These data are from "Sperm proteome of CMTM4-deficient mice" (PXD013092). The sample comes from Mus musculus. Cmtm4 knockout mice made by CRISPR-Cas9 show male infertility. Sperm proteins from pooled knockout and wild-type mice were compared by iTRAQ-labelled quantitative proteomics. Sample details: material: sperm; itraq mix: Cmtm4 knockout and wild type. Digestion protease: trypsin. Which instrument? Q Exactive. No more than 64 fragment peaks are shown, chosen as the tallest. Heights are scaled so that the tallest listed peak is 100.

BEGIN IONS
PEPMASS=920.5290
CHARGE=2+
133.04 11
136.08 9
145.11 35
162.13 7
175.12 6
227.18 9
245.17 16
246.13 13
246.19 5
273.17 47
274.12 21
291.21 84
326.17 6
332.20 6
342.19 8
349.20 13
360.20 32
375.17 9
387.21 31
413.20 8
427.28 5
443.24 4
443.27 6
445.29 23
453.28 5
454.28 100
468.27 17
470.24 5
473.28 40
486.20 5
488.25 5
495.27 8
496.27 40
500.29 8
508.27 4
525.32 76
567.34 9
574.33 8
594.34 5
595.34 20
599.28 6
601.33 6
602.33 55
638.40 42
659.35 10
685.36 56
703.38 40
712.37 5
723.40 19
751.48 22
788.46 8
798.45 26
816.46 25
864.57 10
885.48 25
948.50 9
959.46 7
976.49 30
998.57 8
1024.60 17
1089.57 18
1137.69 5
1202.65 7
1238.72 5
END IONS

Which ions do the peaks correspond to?
m/z 291.21: y1
m/z 454.28: y2
m/z 525.32: y3
m/z 638.40: y4
m/z 751.48: y5
m/z 864.57: y6
m/z 1024.60: y7
m/z 1137.69: y8
m/z 1238.72: y9
m/z 273.17: b1
m/z 360.20: b2
m/z 473.28: b3
m/z 602.33: b4
m/z 703.38: b5
m/z 816.46: b6
m/z 976.49: b7
m/z 1089.57: b8
m/z 1202.65: b9
m/z 342.19: b2-H2O
m/z 685.36: b5-H2O
m/z 798.45: b6-H2O
m/z 959.46: b7-NH3
m/z 245.17: a1
m/z 332.20: a2
m/z 445.29: a3
m/z 574.33: a4
m/z 788.46: a6
m/z 948.50: a7
m/z 227.18: int(LL)
m/z 246.13: int(IC(cam)-CO)
m/z 274.12: int(IC(cam))
m/z 375.17: int(TIC(cam))
m/z 387.21: int(IC(cam)L)
m/z 488.25: int(TIC(cam)L)
m/z 500.29: int(IC(cam)LL)
m/z 133.04: imm. C(cam)
m/z 136.08: imm. Y
m/z 145.11: cleaved tag

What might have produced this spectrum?
(itraq4)-QSLETIC(cam)LLLAYK(itraq4)
Confidence in the match: 0.99
Runners-up: none close

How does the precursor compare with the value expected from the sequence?
Calculated m/z: 920.5282; error: +0.8 ppm.

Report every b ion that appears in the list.
b1, b2, b3, b4, b5, b6, b7, b8 and b9.

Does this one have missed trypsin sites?
The peptide contains none.